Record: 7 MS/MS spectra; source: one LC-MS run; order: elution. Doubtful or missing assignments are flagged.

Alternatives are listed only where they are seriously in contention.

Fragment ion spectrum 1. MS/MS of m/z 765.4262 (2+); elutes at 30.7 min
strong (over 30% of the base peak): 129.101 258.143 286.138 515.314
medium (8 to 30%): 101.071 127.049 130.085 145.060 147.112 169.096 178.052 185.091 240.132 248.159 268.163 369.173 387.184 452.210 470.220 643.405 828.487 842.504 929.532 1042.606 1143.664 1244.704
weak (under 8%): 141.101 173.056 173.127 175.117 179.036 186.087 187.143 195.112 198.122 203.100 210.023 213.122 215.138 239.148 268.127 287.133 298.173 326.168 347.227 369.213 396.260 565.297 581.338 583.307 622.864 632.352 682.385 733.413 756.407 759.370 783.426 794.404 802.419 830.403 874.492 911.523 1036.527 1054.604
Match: [Carbamidomethyl]-DLTTITGQKPAVTK
Est. probability: 85%
Alternative assignments: D[Carbamidomethyl]LTTITGQKPAVTK, probability 5%
Same sequence; the site is what is uncertain.
Matched peaks for the first candidate:
mz,ion
101.071,imm Q
129.101,y1-H2O
130.085,y1-NH3
141.101,internal PA-CO
145.060,a1
147.112,y1
169.096,internal PA
173.056,b1
185.091,internal TT-H2O
186.087,internal GQ
187.143,internal LT-CO
203.100,internal TT
215.138,internal LT
248.159,y2
258.143,a2
268.127,b2-H2O
268.163,internal PAV
286.138,b2
287.133,internal TGQ
347.227,y3
369.173,b3-H2O
369.213,internal PAVT
387.184,b3
396.260,internal KPAV
470.220,b4-H2O
515.314,y5
583.307,b5-H2O
622.864,y12^2+
643.405,y6
828.487,y8
911.523,y9-H2O
929.532,y9
1042.606,y10
1143.664,y11
1244.704,y12

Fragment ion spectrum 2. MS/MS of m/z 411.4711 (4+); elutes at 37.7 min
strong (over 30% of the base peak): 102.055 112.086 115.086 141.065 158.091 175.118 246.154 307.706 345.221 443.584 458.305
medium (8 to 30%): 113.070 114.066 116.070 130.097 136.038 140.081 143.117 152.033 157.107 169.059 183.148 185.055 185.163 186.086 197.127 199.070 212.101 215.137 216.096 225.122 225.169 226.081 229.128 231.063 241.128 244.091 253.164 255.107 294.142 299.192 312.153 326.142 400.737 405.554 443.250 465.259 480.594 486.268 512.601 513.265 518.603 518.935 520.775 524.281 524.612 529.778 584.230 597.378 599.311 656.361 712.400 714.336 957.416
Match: ANELREEADRLVAR as its M+1 isotope
Est. probability: 99%
Matched peaks:
mz,ion
102.055,imm E
112.086,imm R-NH3
157.107,y1-H2O
158.091,a2
169.059,b2-NH3
175.118,y1
186.086,b2
216.096,internal NE-CO
226.081,internal NE-H2O
229.128,y2-NH3
244.091,internal NE
246.154,y2
299.192,y5-NH3^2+
307.706,y5^2+
345.221,y3
400.737,y7^2+
405.554,y10^3+
443.250,y11^3+
443.584,y11^3+ M+1
458.305,y4
465.259,y8^2+
486.268,y12^3+
520.775,y9-H2O^2+
524.281,y13^3+
524.612,y13^3+ M+1
529.778,y9^2+
597.378,y5-NH3
599.311,y10-NH3^2+
712.400,y6-NH3

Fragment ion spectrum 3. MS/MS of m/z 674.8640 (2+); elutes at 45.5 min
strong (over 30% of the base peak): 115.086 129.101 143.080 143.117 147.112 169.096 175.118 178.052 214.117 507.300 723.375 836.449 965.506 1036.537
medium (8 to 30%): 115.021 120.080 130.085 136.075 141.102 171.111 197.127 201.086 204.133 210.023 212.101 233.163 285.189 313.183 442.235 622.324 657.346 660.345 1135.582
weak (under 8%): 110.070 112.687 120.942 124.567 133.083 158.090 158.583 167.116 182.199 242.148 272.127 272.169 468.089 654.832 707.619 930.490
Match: AAAVAELTDK[Carbamidomethyl]FR
Est. probability: 75%
Matched peaks:
mz,ion
115.086,a2
120.080,imm F
143.080,b2
143.117,internal AV-CO
158.090,y1-NH3
171.111,internal AV
175.118,y1
201.086,internal AE
214.117,b3
242.148,internal AAV
285.189,a4
313.183,b4
507.300,y3
622.324,y4
723.375,y5
836.449,y6
965.506,y7
1036.537,y8

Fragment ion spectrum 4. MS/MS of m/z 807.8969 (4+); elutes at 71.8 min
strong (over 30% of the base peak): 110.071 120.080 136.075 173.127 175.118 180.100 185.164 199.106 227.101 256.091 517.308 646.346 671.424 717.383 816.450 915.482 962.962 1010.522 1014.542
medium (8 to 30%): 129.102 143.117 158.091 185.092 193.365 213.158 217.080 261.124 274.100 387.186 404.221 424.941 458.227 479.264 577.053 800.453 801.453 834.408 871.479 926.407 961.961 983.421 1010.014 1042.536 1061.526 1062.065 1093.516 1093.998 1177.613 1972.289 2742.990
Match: LM[Oxidation]EDAGVDATRHIIQGGAAFDPEVAEITGAR as its M+2 isotope
Est. probability: 85%
Matched peaks:
mz,ion
110.071,imm H
120.080,imm F
158.091,y1-NH3
175.118,y1
261.124,b2
387.186,internal VDAT
404.221,y4
517.308,y5
646.346,y6
717.383,y7
816.450,y8
961.961,b19^2+
1042.536,y10

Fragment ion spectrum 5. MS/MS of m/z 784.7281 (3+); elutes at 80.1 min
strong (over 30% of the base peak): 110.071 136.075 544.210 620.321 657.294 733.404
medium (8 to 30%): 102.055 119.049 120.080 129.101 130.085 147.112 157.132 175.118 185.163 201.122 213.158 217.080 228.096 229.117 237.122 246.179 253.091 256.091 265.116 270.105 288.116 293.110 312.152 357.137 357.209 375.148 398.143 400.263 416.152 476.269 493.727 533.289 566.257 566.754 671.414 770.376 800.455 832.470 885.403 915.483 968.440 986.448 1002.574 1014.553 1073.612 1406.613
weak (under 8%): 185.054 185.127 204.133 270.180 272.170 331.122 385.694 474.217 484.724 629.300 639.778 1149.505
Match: HDYQILDTYEAGLVLSGTEVK as its M+1 isotope
Est. probability: 99%
Matched peaks:
mz,ion
102.055,imm E
110.071,imm H
129.101,y1-H2O
130.085,y1-NH3
136.075,imm Y
147.112,y1
185.163,internal LV-CO
201.122,internal LS
213.158,internal LV
217.080,internal DT
229.117,internal LD
237.122,internal TY-CO
246.179,y2
253.091,b2
265.116,internal TY
270.105,internal GTE-H2O
270.180,internal GLV
288.116,internal GTE
293.110,internal YE
357.209,y3-H2O
375.148,internal SGTE
385.694,b6^2+
398.143,b3-H2O
416.152,b3
476.269,y4
484.724,b8-H2O^2+
493.727,b8^2+
533.289,y5
544.210,b4
566.257,b9-H2O^2+
566.754,b9-H2O^2+ M+1
620.321,y6
629.300,a5
639.778,b10^2+
657.294,b5
733.404,y7
770.376,b6
832.470,y8
885.403,b7
968.440,b8-H2O
986.448,b8
1002.574,y10
1073.612,y11
1149.505,b9
1406.613,b12

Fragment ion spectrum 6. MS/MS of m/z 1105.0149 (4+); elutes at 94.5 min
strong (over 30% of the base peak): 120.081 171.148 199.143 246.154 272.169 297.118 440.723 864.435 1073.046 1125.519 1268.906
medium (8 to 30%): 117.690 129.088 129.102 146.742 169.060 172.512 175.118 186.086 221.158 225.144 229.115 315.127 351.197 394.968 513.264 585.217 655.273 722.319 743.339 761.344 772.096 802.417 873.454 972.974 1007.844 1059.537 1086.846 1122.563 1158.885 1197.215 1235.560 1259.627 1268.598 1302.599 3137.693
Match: VVEGQVTDDVDYLTADEEDRFVIAQAN[Deamidated]AALGDDMRFAEAR as its M+1 isotope
Est. probability: 30%
Alternative assignments: VVEGQVTDDVDYLTADEEDRFVIAQANAALGDDMRFAEAR as its M+2 isotope, probability 15%; VVEGQVTDDVDYLTADEEDRFVIAQ[Deamidated]ANAALGDDMRFAEAR as its M+1 isotope, probability 10%
The extra dalton could be deamidation or an isotope peak.
Matched peaks for the first candidate:
mz,ion
120.081,imm F
171.148,a2
175.118,y1
199.143,b2
246.154,y2
297.118,internal EGQ-H2O
315.127,internal EGQ
440.723,y7^2+
513.264,b5
1268.906,y34^3+

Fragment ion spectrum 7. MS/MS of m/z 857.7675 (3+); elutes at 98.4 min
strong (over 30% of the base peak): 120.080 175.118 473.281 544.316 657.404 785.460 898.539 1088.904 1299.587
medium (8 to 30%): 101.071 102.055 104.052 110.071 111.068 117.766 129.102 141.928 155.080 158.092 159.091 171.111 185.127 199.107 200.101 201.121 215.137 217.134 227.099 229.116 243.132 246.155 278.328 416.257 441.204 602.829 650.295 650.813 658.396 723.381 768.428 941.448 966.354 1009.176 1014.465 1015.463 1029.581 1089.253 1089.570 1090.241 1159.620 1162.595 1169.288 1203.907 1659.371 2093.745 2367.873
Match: VVWHFDTELGDIEMIQIAGAVAR as its M+1 isotope
Est. probability: 99%
Matched peaks:
mz,ion
101.071,imm Q
102.055,imm E
104.052,imm M
110.071,imm H
120.080,imm F
158.092,y1-NH3
159.091,imm W
171.111,internal LG
175.118,y1
185.127,internal IA
200.101,internal AGA
201.121,internal DI-CO
215.137,internal EL-CO
229.116,internal DI
243.132,internal EL
246.155,y2
416.257,y4
473.281,y5
544.316,y6
650.295,b11^2+
657.404,y7
768.428,y8-NH3
785.460,y8
898.539,y9
1014.465,b8
1015.463,b8 M+1
1029.581,y10
1299.587,b11

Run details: Source species: Streptomyces coelicolor A3(2). YEME cultures treated with 0.25 µg/ml tetracycline for 2 h; 70S ribosomes purified by sucrose gradient, urea denatured, reduced, alkylated, trypsin digested, C18 cleaned; nanoLC C18 100 min gradient, Q Exactive HCD, label-free quantification in MaxQuant. Conditions of this sample: strain: A3(2); material: 70S ribosome fraction; genotype: wild type; treatment: untreated. Proteins were digested with trypsin. Data were collected with HCD fragmentation on Q Exactive.